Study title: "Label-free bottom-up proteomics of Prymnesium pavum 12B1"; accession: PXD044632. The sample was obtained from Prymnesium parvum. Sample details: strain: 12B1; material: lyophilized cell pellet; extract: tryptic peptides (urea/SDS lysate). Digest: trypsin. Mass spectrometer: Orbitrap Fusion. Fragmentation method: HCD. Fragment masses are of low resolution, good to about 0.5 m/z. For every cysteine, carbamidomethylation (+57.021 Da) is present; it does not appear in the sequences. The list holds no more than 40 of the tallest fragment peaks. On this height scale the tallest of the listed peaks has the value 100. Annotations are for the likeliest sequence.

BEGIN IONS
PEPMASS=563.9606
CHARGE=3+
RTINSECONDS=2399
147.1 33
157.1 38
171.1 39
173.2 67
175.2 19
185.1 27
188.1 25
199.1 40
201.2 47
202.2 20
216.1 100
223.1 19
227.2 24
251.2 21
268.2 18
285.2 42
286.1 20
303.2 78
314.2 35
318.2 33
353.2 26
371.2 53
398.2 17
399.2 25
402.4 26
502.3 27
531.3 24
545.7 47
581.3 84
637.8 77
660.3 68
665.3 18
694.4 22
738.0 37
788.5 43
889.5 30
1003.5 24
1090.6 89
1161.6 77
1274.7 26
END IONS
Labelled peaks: {"y1": 147.1, "a2": 188.1, "b2-17": 199.1, "b2": 216.1, "b3-18 or y2-18": 285.2, "b3 or y2": 303.2, "b4-18": 398.2, "b4-17": 399.2, "y3": 402.4, "y8(2+)": 502.3, "y4": 531.3, "y9(2+)": 545.7, "y10(2+)": 581.3, "y11(2+)": 637.8, "y5": 660.3, "y12(2+) or b13(2+)": 694.4, "y13(2+)": 738.0, "y6": 788.5, "y7": 889.5, "y8": 1003.5, "y9": 1090.6, "y10": 1161.6, "y11": 1274.7}
Call: TNSLLASNTQEEVRK
Est. probability: 0.95
PTMs: none; Molecular formula: C69H120N22O27; Monoisotopic mass: 1688.8693 Da; Intensity explained: 67%; Cleavages seen: 11 of 14; Organism: Prymnesium parvum; Observed mass: 1688.860 Da; Stretches of unproven order: T1-N2, S3-L4, V13-R14